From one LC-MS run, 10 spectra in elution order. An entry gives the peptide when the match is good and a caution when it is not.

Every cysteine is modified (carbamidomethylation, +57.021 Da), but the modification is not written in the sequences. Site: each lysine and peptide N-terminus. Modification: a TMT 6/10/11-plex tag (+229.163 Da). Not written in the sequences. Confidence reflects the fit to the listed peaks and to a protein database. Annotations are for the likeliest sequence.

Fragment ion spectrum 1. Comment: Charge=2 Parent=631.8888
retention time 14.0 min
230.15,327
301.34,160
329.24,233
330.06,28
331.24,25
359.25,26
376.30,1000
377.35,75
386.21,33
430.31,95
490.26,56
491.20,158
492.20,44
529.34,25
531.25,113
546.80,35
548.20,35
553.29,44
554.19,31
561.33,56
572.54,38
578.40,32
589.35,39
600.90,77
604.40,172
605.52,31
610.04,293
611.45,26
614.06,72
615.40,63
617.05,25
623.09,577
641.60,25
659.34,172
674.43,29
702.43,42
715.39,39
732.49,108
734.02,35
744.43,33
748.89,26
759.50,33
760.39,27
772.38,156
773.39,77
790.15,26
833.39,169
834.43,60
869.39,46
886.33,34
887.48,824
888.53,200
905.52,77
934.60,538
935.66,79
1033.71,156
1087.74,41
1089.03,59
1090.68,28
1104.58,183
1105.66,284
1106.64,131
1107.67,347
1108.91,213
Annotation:
301.34	a1
329.24	b1
359.25	y1-NH3
376.30	y1
377.35	y1 13C
430.31	b2
491.20	y2
492.20	y2 13C
531.25	b3
604.40	y3
605.52	y3 13C
623.09	prec-H2O²⁺
659.34	b4
715.39	y4-NH3
732.49	y4
744.43	a5
772.38	b5
773.39	b5 13C
833.39	y5
834.43	y5 13C
869.39	b6-H2O
887.48	b6
888.53	b6 13C
934.60	y6
935.66	y6 13C
Rank 1: VTTQIDK
Confidence: almost certain
PTMs: only the fixed ones
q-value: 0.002

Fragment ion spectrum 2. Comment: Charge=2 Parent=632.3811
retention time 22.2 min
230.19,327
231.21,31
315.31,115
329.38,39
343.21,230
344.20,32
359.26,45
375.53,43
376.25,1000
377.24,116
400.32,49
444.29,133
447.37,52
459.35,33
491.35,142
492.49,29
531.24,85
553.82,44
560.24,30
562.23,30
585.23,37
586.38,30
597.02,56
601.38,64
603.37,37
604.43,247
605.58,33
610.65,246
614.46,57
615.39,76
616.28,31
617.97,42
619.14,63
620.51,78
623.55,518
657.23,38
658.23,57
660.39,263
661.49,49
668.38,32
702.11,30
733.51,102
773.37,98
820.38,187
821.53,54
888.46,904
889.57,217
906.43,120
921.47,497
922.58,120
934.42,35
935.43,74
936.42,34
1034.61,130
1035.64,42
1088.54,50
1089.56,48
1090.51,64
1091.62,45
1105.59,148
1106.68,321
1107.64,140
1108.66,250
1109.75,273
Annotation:
315.31	a1
343.21	b1
359.26	y1-NH3
376.25	y1
377.24	y1 13C
444.29	b2
491.35	y2
492.49	y2 13C
531.24	b3
604.43	y3
605.58	y3 13C
623.55	prec-H2O²⁺
660.39	b4
661.49	b4 13C
733.51	y4
773.37	b5
820.38	y5
821.53	y5 13C
888.46	b6
889.57	b6 13C
921.47	y6
922.58	y6 13C
Rank 1: LTSELDK
Confidence: almost certain
PTMs: only the fixed ones
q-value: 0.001

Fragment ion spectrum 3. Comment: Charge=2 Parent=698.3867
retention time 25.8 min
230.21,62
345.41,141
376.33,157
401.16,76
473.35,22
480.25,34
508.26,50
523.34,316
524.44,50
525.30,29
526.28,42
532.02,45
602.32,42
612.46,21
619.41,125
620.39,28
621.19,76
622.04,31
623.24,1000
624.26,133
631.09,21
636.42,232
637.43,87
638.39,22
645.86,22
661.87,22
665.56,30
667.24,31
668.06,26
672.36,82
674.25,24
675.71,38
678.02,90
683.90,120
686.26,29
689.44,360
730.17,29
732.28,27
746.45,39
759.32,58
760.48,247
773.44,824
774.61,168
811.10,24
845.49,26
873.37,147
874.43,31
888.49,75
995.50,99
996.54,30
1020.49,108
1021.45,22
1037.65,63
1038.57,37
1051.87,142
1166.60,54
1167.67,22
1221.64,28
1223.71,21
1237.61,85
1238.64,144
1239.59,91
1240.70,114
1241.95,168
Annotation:
376.33	y1
480.25	a2
508.26	b2
523.34	y2
524.44	y2 13C
526.28	y6²⁺
619.41	y3-NH3
620.39	y3-NH3 13C
623.24	b3
624.26	b3 13C
636.42	y3
637.43	y3 13C
689.44	prec-H2O²⁺
760.48	b4
773.44	y4
774.61	y4 13C
845.49	a5
873.37	b5
874.43	b5 13C
888.49	y5
1020.49	b6
1021.45	b6 13C
Rank 1: DYDHLFK
Confidence: almost certain
PTMs: only the fixed ones
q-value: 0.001

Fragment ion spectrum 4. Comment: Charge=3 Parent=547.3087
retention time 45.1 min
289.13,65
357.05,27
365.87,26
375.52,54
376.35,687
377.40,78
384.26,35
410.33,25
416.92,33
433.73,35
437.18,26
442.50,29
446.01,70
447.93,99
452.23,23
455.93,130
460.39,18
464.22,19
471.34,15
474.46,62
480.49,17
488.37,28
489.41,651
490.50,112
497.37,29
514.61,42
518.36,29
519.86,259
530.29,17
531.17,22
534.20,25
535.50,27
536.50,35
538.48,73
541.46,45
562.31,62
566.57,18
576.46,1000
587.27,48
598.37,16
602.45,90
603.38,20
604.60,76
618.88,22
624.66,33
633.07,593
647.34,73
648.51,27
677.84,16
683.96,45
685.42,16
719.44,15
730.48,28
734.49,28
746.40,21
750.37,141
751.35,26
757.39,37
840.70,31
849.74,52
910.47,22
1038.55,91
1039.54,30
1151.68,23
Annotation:
365.87	y4²⁺
376.35	y1
377.40	y1 13C
446.01	y5²⁺
455.93	b5²⁺
489.41	y2
490.50	y2 13C
519.86	b6²⁺
576.46	b7²⁺
602.45	y3
603.38	y3 13C
633.07	b8²⁺
730.48	y4
750.37	b4
751.35	b4 13C
910.47	b5
1038.55	b6
1039.54	b6 13C
1151.68	b7
Rank 1: DELYCQLIK
Confidence: almost certain
PTMs: only the fixed ones
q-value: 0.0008

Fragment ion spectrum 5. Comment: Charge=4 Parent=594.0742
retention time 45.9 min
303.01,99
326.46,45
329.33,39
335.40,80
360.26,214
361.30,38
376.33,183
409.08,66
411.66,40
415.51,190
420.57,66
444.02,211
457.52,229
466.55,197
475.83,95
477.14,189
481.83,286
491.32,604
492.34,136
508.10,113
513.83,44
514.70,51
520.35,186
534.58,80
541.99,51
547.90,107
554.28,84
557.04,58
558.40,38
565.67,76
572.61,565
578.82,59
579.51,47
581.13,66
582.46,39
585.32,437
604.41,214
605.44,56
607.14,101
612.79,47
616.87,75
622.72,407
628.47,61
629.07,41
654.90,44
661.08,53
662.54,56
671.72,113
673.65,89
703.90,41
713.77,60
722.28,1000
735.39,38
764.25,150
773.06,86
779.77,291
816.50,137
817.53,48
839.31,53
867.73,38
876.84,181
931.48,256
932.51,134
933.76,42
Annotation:
329.33	b1
376.33	y1
415.51	y5²⁺
444.02	y6²⁺
491.32	y2
492.34	y2 13C
554.28	b4-H2O
572.61	y8²⁺
604.41	y3
605.44	y3 13C
622.72	y9²⁺
673.65	y10²⁺
722.28	y11²⁺
773.06	b13²⁺
816.50	b6
817.53	b6 13C
931.48	b7
932.51	b7 13C
Rank 1: VVGSPFDPTTEQGPQIDK
Confidence: almost certain
PTMs: only the fixed ones
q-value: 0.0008

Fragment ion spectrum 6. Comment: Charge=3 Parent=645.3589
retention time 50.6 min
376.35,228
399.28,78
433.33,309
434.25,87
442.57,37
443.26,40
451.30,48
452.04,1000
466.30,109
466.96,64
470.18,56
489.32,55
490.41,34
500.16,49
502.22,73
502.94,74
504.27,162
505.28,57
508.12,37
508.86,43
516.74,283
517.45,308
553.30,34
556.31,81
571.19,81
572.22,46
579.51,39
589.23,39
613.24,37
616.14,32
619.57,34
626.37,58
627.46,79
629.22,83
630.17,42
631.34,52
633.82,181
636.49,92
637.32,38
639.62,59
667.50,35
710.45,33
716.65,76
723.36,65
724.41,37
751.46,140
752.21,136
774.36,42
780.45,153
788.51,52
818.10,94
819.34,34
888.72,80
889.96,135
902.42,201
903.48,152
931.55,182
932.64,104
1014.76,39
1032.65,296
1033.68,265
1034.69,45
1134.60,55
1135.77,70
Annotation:
376.35	y1
433.33	y2
434.25	y2 13C
443.26	b2
452.04	y7²⁺
466.30	b6²⁺
504.27	y3
505.28	y3 13C
516.74	b7²⁺
556.31	b3
751.46	b12²⁺
902.42	y7
931.55	b6
932.64	b6 13C
1032.65	b7
Rank 1: NVIFDITPGDEAGK
Confidence: almost certain
PTMs: only the fixed ones
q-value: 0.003

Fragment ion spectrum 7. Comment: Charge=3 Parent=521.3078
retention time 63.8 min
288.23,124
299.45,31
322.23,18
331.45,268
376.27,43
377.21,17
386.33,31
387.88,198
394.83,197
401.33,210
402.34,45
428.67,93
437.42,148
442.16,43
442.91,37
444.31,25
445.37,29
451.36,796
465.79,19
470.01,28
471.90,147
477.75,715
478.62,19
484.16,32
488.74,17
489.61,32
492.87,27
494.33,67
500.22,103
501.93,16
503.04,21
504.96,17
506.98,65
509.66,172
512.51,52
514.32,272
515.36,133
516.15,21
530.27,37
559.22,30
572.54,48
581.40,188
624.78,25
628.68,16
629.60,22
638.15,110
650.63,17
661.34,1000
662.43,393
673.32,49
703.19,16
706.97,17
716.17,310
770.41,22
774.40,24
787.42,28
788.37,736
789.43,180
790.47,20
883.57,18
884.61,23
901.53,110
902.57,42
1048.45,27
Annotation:
331.45	y5²⁺
387.88	y6²⁺
394.83	b5²⁺
451.36	y3 or b6²⁺
500.22	b7²⁺
661.34	y5
662.43	y5 13C
770.41	b5-H2O
774.40	y6
788.37	b5
789.43	b5 13C
901.53	b6
Rank 1: LSTEQIPILYR
Confidence: more likely than not

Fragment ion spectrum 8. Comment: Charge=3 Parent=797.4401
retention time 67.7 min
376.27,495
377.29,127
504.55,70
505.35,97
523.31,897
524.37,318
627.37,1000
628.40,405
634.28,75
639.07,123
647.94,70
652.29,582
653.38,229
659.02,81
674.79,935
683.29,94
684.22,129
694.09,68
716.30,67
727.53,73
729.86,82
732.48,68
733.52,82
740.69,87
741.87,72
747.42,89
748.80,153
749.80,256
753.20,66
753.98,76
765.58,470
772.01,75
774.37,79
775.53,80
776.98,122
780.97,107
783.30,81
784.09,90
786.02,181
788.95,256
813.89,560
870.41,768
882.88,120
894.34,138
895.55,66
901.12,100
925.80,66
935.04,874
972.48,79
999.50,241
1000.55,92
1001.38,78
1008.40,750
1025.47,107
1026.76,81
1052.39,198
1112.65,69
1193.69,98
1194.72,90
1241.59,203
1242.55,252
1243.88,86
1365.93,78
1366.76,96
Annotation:
376.27	y1
377.29	y1 13C
505.35	y2-H2O
523.31	y2
524.37	y2 13C
627.37	b4
628.40	b4 13C
634.28	y3-H2O
639.07	b11-H2O²⁺
647.94	b11²⁺
652.29	y3
653.38	y3 13C
683.29	b12²⁺ or y10-H2O²⁺
747.42	y4-H2O
748.80	b13²⁺
765.58	y4
813.89	b14²⁺
870.41	b15²⁺
882.88	y14²⁺
894.34	y5
1008.40	b17²⁺
1025.47	y6
1193.69	b10
1194.72	b10 13C
1365.93	b12
Rank 1: LGQVPPGESVTAMELEFK
Confidence: highly likely
PTMs: only the fixed ones
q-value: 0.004

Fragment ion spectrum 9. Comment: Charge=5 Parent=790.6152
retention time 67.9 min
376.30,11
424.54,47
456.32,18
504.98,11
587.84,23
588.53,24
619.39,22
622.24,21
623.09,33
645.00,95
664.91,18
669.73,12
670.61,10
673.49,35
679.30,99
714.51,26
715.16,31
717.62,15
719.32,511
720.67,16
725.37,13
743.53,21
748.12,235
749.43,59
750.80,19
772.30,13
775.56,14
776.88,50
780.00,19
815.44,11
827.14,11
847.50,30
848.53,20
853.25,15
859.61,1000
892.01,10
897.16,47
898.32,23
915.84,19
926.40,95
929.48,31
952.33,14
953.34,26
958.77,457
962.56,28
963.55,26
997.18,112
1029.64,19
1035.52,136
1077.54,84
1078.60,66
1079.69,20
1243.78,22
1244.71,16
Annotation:
587.84	b8²⁺
588.53	y3
619.39	b3
645.00	y16-H2O³⁺ or y16-NH3³⁺
847.50	b5
848.53	b5 13C
859.61	y22³⁺
962.56	b6
1077.54	b7
1078.60	b7 13C
Rank 1: IIYEVDDPSLPNDEGITALHNAVCAGHTEIVK
Confidence: highly likely
PTMs: only the fixed ones
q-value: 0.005

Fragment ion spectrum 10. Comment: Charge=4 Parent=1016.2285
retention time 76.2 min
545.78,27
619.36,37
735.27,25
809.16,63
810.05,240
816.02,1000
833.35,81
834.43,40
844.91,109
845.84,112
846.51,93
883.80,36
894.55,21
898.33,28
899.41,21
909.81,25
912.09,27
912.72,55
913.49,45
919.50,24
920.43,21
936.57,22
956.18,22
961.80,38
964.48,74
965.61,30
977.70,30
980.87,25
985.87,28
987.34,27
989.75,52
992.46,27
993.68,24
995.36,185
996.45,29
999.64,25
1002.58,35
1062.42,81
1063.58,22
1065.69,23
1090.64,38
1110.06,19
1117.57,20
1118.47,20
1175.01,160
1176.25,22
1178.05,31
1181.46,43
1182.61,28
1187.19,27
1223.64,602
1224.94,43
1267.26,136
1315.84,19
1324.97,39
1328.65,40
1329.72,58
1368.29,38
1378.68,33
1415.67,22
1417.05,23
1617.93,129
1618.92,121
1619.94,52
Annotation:
735.27	y4
816.02	y20³⁺
833.35	b5
834.43	b5 13C
844.91	y21³⁺
845.84	y13²⁺
898.33	y5
964.48	b6
965.61	b6 13C
1062.42	b17²⁺ or y17²⁺
1175.01	y19²⁺
1328.65	b9
1415.67	b10
1617.93	b12
1618.92	b12 13C
Rank 1: IFDEVMGCFSDSPPQSPTFPEAGHTSLYDEDK
Confidence: highly likely
PTMs: only the fixed ones
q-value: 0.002

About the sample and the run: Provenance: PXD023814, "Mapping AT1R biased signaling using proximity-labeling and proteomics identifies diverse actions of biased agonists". The biological material was derived from Homo sapiens. Sample details: material: cells (streptavidin-enriched proximity-labeled proteins); genotype: doxycycline-inducible AT1R-APEX overexpression; extract: biotin-streptavidin enrichment; method: TMT multiplexed labeling, Orbitrap. Digestion of the proteins employed trypsin. Note that fragmentation was by CID. Fragment m/z values are accurate only to about 0.5.